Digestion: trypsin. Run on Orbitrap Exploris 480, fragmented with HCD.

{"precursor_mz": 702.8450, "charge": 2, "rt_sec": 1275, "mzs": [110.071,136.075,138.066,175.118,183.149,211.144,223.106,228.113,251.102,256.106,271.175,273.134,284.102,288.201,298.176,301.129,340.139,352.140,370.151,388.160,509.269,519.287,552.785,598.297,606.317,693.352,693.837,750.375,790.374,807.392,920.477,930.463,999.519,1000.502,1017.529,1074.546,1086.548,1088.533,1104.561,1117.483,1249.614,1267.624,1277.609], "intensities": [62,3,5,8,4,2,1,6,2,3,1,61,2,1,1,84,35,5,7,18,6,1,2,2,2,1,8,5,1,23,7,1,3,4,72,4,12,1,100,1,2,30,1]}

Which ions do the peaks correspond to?
175.118 is y1 +R, 288.201 is y2 +I, 519.287 is y5 +GSS, 606.317 is y6 +S, 693.352 is y7 +S, 750.375 is y8 +G, 807.392 is y9 +G, 920.477 is y10 +I, 1017.529 is y11 +P, 509.269 is y11++, 1104.561 is y12 +S, 552.785 is y12++, 1267.624 is y13 +Y, 301.129 is b2 +HY, 388.160 is b3 +S, 598.297 is b5 +PI, 1117.483 is b12, 271.175 is y2-NH3, 790.374 is y9-NH3, 999.519 is y11-H2O, 1000.502 is y11-NH3, 1086.548 is y12-H2O, 1249.614 is y13-H2O, 370.151 is b3-H2O, 273.134 is a2, 693.837 is precursor-H2O++, 183.149 is PI-CO internal, 211.144 is PI internal, 223.106 is YS-CO internal, 251.102 is YS internal, 298.176 is SPI internal, 110.071 is immonium H, 136.075 is immonium Y

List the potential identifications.
#1 HYSPIGGSSGSSIR (near certain)

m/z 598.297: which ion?
m/z 598.297 is due to b5, that is, the first 5 residues (HYSPI), charge 1+.

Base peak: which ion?
The ion y12 gives the peak at m/z 1104.561; it corresponds to the last 12 residues (SPIGGSSGSSIR), charge 1+.